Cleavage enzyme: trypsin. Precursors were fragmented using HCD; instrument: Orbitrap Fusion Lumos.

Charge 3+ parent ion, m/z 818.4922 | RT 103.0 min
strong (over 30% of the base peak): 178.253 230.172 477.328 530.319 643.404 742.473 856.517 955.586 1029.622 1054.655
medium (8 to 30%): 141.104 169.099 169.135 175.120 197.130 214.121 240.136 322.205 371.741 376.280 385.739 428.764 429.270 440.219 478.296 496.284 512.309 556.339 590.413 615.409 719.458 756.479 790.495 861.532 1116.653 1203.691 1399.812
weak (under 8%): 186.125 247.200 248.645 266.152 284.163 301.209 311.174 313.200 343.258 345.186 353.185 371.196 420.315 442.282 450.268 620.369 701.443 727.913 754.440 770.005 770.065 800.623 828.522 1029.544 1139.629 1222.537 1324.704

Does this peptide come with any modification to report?
Yes, it is modified: a TMT 6/10/11-plex tag on the N-terminus and a TMT 6/10/11-plex tag on K20.

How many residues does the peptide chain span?
The peptide is 20 residues long.

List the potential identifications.
1) (tmt)-AQTIVNVVPVSSPAAAELTK(tmt) [very strong, 99%]

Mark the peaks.
y1	376.280
y2	477.328
y3	590.413
y4	719.458
y5	790.495
y6	861.532
y8	1029.622
y9	1116.653
y10	1203.691
y12	1399.812
b1	301.209
b2	429.270
b3	530.319
b4	643.404
b5	742.473
b6	856.517
b7	955.586
b8	1054.655
y4-H2O	701.443
b3-H2O	512.309
a4	615.409
a6	828.522
internal-PA-CO	141.104
internal-PA	169.099
internal-VP-CO	169.135
internal-VN-CO	186.125
internal-VP	197.130
internal-VN	214.121
internal-PAA	240.136
internal-PVS-H2O	266.152
internal-PVS	284.163
internal-PAAA	311.174
internal-PVSS	371.196
internal-PAAAE	440.219
cleaved tag	230.172

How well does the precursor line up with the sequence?
From the calculated m/z, 818.4842, an error of +9.8 ppm follows.